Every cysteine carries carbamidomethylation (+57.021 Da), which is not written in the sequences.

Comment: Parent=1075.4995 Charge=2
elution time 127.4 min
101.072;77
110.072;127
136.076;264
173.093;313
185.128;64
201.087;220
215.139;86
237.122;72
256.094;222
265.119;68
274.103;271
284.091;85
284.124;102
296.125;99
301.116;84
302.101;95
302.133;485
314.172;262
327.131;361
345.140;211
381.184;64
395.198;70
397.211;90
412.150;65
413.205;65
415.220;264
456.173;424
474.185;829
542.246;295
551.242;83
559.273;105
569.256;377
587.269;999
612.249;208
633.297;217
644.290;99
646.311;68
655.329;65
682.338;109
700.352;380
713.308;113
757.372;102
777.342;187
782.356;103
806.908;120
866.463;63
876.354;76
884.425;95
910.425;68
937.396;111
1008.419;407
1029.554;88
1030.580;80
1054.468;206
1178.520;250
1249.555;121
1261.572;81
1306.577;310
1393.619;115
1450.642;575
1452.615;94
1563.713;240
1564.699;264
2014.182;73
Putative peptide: GDTAEILGSGAGIACGSHVTYN
Confidence: very strong, 99%
Molecular formula: C89H140N26O34S; Intensity explained: 76%; Protein: Sphingosine-1-phosphate phosphatase 1 (SGPP1, Q9BX95); Protein positions: 317-338; Protein's organism: Homo sapiens
Interpreted peaks: 110.072 (imm. H), 136.076 (imm. Y), 173.093 (TA internal), 185.128 (IA internal), 201.087 (AE internal), 237.122 (TY-28 internal), 256.094 (b3-18), 265.119 (TY internal), 274.103 (b3), 284.124 (TAE-18 internal), 296.125 (y2), 302.133 (TAE internal), 314.172 (AEI internal), 327.131 (b4-18), 345.140 (b4), 381.184 (GSHV internal), 415.220 (TAEI internal), 456.173 (b5-18), 474.185 (b5), 559.273 (a6), 569.256 (b6-18), 587.269 (b6), 633.297 (y5), 682.338 (b7-18), 700.352 (b7), 757.372 (b8), 777.342 (y7), 782.356 (y16^2), 937.396 (y8), 1008.419 (y9), 1178.520 (y11), 1249.555 (y12), 1306.577 (y13), 1393.619 (y14), 1450.642 (y15), 1563.713 (y16)

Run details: The specimen is from Homo sapiens. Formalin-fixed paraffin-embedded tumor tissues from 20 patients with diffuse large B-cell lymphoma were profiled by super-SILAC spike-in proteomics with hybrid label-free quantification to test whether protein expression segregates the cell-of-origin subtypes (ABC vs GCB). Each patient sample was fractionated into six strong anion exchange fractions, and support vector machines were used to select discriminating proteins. The experiment used HCD for fragmentation.